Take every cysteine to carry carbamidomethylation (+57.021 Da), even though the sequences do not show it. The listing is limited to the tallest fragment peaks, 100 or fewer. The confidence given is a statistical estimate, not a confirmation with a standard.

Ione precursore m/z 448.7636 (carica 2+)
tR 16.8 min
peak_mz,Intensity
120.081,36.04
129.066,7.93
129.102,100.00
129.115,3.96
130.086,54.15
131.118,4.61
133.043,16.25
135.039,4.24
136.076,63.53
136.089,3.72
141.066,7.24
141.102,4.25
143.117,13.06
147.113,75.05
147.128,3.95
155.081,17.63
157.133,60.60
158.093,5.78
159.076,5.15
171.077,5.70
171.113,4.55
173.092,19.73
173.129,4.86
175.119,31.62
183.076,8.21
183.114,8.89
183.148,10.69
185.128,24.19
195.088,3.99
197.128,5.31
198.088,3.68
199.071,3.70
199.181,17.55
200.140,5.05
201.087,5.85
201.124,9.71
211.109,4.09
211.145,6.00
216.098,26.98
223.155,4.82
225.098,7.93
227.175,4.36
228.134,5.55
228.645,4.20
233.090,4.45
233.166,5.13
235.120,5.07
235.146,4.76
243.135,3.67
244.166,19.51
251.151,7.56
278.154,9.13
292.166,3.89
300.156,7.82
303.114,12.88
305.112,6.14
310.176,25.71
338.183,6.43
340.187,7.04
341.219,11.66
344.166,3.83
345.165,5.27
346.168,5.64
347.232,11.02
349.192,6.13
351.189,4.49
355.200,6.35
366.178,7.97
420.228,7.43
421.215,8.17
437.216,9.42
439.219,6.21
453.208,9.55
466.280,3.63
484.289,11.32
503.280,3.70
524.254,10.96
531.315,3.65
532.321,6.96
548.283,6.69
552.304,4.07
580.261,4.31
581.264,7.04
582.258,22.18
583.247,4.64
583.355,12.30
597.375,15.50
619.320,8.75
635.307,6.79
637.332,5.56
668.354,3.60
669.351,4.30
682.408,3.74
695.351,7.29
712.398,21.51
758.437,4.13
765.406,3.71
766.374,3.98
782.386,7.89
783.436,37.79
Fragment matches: y1-H2O 129.102, y1 147.113, a2 157.133, y1-NH3 130.086, y7 783.436, b2 185.128, y6 712.398, y5 597.375, y4 484.289, y3 347.232, internal DLHS 453.208, internal ADLH 437.216, b6-H2O 619.320, internal DLH 366.178, b3 300.156, internal LHS 338.183, b6 637.332, y4-H2O 466.280
Assignment: IADLHSIK
Match confidence: almost certain
Mods: none
Error: -0.1 ppm
Explained intensity: 39%
Cleavages seen: 7 of 7
Neutral mass: 895.513 Da

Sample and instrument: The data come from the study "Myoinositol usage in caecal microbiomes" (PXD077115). The sample was taken from Gallus gallus. Conditions of this sample: material: enrichment culture cell pellet from caecal digesta; treatment: 13C-labelled myo-inositol, 1 mM; dose: 1 mM; time: 8 hour incubation; medium: anaerobic minimal medium, 39 °C. For digestion, trypsin was used. Note that the data were acquired on Q Exactive HF with HCD fragmentation.